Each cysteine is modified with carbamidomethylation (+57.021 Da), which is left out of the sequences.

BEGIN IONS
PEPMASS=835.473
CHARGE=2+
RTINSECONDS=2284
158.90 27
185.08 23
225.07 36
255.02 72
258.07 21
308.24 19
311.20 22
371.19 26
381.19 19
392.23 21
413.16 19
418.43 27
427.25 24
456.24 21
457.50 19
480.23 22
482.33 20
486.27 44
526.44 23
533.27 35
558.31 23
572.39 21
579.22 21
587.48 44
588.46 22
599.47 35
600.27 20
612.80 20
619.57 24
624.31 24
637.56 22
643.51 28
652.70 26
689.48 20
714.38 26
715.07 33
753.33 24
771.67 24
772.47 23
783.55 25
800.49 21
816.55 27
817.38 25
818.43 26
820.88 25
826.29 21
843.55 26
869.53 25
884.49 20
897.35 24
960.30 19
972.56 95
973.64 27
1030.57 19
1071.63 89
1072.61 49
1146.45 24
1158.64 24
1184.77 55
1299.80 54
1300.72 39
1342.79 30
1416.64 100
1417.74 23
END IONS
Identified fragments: 643.51 [y5], 772.47 [y6], 843.55 [y7], 972.56 [y8], 1071.63 [y9], 1184.77 [y10], 1299.80 [y11], 714.38 [y12++], 371.19 [b3], 486.27 [b4], 599.47 [b5], 973.64 [y8 13C], 1072.61 [y9 13C], 1300.72 [y11 13C]
Candidates, best first: {"LEKDIVEAEIEILR": "almost certain, 99%"}
Formula: C74H128N18O25
Calculated monoisotopic mass: 1668.9298 Da
Matched intensity: 32%
Bonds covered: 8 of 13
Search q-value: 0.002
Stretches of unproven order: L1-E2, I10-R14

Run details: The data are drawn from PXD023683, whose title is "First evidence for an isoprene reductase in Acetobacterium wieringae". The sample: organism: enrichment culture (Acetobacterium wieringae and Comamonas sp.); material: cells; medium: H2/bicarbonate minimal medium; treatment: isoprene; time: 10 days. The digestion used trypsin. Spectra from Orbitrap Fusion Lumos, fragmentation method HCD. Fragments were measured at unit resolution, so match them within 0.5 m/z.